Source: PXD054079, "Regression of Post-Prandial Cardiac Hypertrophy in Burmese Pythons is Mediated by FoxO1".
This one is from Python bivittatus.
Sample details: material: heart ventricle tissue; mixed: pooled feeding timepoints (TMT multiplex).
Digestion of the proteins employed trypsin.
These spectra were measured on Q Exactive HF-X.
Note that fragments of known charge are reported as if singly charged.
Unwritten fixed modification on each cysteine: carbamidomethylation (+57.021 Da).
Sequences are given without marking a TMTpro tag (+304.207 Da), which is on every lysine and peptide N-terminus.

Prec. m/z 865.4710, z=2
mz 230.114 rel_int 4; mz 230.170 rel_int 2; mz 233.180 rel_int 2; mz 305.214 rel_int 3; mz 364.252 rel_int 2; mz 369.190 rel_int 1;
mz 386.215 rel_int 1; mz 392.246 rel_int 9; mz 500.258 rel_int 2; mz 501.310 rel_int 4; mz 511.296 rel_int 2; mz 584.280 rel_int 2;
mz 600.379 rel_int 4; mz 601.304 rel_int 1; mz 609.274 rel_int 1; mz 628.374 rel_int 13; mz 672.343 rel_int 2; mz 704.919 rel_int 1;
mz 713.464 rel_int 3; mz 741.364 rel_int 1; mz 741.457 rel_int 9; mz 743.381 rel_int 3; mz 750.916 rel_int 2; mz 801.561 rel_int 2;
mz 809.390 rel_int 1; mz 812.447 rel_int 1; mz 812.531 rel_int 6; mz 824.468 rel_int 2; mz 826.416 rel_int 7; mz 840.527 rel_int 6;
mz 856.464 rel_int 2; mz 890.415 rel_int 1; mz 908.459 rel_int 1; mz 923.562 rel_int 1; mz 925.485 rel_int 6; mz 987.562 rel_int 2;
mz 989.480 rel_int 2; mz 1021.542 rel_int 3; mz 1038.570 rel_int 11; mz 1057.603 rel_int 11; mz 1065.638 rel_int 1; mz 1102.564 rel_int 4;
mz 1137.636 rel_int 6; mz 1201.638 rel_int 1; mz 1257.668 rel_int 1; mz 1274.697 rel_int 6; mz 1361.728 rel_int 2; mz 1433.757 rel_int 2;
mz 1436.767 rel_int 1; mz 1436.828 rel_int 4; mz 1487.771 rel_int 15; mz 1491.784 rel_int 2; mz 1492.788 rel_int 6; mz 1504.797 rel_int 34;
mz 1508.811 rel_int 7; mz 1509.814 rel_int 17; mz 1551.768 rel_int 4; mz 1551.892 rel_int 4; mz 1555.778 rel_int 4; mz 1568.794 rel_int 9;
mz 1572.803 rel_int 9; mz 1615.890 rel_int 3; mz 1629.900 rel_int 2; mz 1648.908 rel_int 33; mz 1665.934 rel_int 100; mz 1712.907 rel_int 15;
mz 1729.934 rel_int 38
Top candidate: SHVIVM(ox)AATNRPN, probability 0.99
Error: +0.5 ppm
Explained intensity: 36%
Cleavages seen: 11 of 12
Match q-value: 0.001
From protein: Transitional endoplasmic reticulum ATPase (LOC103049372, A0A9F5J2X7)
Protein positions: 347-359
Precursor neutral mass: 1728.927 Da
Cleavage: one end was not made by the enzyme
Residues whose order the peaks leave open: P12-N13
Peak identities: [(230.11, "y2"), (305.21, "intact tag"), (364.25, "a1"), (369.19, "y3-17"), (386.22, "y3"), (392.25, "b1"), (500.26, "y4"), (501.31, "a2"), (511.30, "b2-18"), (584.28, "y5-17"), (600.38, "a3"), (601.30, "y5"), (628.37, "b3"), (672.34, "y6"), (713.46, "a4"), (741.46, "b4"), (743.38, "y7"), (750.92, "b11^2+"), (812.53, "a5"), (826.42, "y8-64"), (840.53, "b5"), (856.46, "precursor-18^2+"), (890.42, "y8"), (923.56, "b6-64"), (925.49, "y9-64"), (987.56, "b6"), (989.48, "y9"), (1038.57, "y10-64"), (1065.64, "b8-64"), (1102.56, "y10"), (1137.64, "y11-64"), (1201.64, "y11"), (1274.70, "y12-64"), (1436.83, "b11-64"), (1729.93, "precursor")]